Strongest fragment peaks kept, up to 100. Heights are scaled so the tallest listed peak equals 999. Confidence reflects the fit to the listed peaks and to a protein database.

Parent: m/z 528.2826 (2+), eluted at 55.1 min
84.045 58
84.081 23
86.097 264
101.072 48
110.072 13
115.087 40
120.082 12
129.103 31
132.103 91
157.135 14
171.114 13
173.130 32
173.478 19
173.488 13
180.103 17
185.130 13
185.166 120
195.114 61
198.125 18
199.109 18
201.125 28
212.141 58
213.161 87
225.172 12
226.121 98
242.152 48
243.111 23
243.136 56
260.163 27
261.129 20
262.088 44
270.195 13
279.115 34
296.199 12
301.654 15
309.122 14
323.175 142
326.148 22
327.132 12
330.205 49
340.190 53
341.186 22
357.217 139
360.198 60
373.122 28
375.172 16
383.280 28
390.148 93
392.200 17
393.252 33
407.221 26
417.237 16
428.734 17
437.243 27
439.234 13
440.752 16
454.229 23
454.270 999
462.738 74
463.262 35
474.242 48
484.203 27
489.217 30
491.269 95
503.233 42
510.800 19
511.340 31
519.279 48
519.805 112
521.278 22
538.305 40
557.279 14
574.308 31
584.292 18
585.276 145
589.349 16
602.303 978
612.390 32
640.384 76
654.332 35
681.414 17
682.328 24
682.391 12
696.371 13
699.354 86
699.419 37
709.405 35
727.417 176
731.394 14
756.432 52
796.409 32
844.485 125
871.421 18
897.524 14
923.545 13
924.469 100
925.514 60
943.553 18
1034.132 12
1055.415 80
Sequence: VLM[Oxidation]NQPPQI
Posterior probability: 0.99
Alternatives: none found
PTMs: oxidation on M3
Elemental formula: C46H78N12O14S
Precursor mass error: +2.4 ppm
Explained intensity: 67%
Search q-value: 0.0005
Observed mass: 1054.551 Da
Ions assigned: 84.045 -> Q-NH3 immonium; 86.097 -> L/I immonium; 101.072 -> Q immonium; 132.103 -> y1; 185.166 -> a2; 195.114 -> internal PP; 198.125 -> internal QP-CO; 213.161 -> b2; 226.121 -> internal QP; 242.152 -> y2-H2O; 243.111 -> internal NQ; 243.136 -> y2-NH3; 260.163 -> y2; 261.129 -> internal LM[Oxidation]; 262.088 -> internal M[Oxidation]N; 296.199 -> b3-CH4SO; 323.175 -> internal QPP; 340.190 -> y3-NH3; 357.217 -> y3; 360.198 -> b3; 375.172 -> internal LM[Oxidation]N; 390.148 -> internal M[Oxidation]NQ; 437.243 -> y4-NH3; 454.270 -> y4; 474.242 -> b4; 503.233 -> internal LM[Oxidation]NQ; 519.279 -> parent-H2O²⁺; 538.305 -> b5-CH4SO; 574.308 -> a5; 584.292 -> b5-H2O; 585.276 -> b5-NH3; 602.303 -> b5; 682.328 -> b6-NH3; 696.371 -> y6; 699.354 -> b6; 796.409 -> b7; 924.469 -> b8
Looks chimeric with: RLIQESPTL, 2+, precursor 528.81. Ions: 270.195 -> b2; 330.205 -> y3; 383.280 -> b3; 417.237 -> y4; 511.340 -> b4; 640.384 -> b5; 727.417 -> b6; 925.514 -> b8

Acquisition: The sample analysed here came from Homo sapiens. Sample details: run type: fraction series; strain: SK-N-MC expressing HLA-A*02:01; material: cells; health: Ewing sarcoma; treatment: untreated; extract: HLA class I peptides (bb7.2 immunoprecipitation); fraction: 8. A protease was not used on the sample before the peptides were measured. Instrument | Orbitrap Fusion.